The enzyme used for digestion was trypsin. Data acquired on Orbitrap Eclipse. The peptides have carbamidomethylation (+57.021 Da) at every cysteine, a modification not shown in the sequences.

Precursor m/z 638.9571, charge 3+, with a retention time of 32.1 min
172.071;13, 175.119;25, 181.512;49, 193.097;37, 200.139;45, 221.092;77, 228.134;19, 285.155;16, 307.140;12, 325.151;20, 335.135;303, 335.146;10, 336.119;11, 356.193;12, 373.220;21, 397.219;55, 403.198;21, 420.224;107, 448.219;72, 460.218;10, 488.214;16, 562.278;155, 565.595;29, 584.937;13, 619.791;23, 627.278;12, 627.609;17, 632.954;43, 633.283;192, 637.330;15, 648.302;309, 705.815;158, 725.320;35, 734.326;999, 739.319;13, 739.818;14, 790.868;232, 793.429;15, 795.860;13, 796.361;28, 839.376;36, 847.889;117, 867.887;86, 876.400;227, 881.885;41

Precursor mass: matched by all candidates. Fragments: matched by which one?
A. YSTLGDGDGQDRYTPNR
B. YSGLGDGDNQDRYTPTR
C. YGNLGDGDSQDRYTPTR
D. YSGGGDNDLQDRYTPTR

The answer is C. b and y ions matched to peaks: 3 for A, 6 for B, 16 for C and 6 for D.

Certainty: very strong
Assigned peaks: y1 +R (175.119) | y3 +PT (373.220) | y5 +YT (637.330) | y6 +R (793.429) | y6 2+ (397.219) | y9 2+ +SQD (562.278) | y10 2+ +D (619.791) | y11 2+ +G (648.302) | y12 2+ +D (705.815) | y13 2+ +G (734.326) | y14 2+ +L (790.868) | y15 2+ +N (847.889) | y15 3+ (565.595) | y16 2+ +G (876.400) | b2 +YG (221.092) | b3 +N (335.135) | b4 +L (448.219) | y3-NH3 (356.193) | y13-H2O 2+ (725.320) | y15-NH3 2+ (839.376) | y16-NH3 2+ (867.887) | b5-NH3 (488.214) | a2 (193.097) | a3 (307.140) | a4 (420.224) | parent-H2O 3+ (632.954) | parent-NH3 3+ (633.283) | int. GN (172.071) | int. NL-CO (200.139) | int. NL (228.134) | int. GNL (285.155)